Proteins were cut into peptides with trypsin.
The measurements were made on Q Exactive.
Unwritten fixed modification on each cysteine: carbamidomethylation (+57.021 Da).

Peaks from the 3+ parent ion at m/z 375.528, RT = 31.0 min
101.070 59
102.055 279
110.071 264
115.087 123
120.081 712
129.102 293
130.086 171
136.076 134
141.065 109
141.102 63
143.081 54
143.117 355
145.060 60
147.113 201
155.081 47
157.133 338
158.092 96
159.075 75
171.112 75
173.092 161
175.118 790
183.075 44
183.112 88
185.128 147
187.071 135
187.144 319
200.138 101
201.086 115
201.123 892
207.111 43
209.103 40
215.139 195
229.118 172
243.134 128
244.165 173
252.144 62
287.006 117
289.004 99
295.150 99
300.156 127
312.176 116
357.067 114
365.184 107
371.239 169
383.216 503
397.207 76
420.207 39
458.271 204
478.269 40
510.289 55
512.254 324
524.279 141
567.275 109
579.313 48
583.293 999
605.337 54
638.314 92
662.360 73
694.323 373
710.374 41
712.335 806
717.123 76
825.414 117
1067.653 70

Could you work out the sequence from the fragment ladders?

Precursor m/z = 375.528, charge = 3+, neutral mass = 1123.562 Da.

Reading from the C-terminal end, the y series starts at water plus a proton (19.018):
y1 175.118: +156.100 = R
y2 312.176: +137.058 = H
y3 383.216: +71.040 = A
y4 512.254: +129.038 = E
y5 583.293: +71.039 = A
y6 712.335: +129.042 = E
y7 825.414: +113.079 = L/I
From the final y ion to the full peptide (MH+): 299.16 = a gap consistent with L/I + W

b series (read from the N-terminus; start 1.007, a proton):
b2 185.128: +184.121 = a gap consistent with A + L/I
b3 300.156: +115.028 = D

Partial sequence: <184.121>DLEAEAHR. L is written for L/I.

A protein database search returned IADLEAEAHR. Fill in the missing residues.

- IA: calculated 184.121, observed 184.121
Its calculated mass is 1123.562 Da, and the precursor gives 1123.562.

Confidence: 99%
Matched peaks: y1 = 175.118, y2 = 312.176, y3 = 383.216, y4 = 512.254, y5 = 583.293, y6 = 712.335, y7 = 825.414, b2 = 185.128, b3 = 300.156, y1-17 = 158.092, y2-17 = 295.150, y6-18 = 694.323, a2 = 157.133, AD-28 internal = 159.075, EA-28 internal = 173.092, EA-18 internal = 183.075, AD internal = 187.071, EA internal = 201.086, DL-28 internal = 201.123, AH internal = 209.103, LE-28 internal = 215.139, DL internal = 229.118, LE internal = 243.134, imm(E) = 102.055, imm(H) = 110.071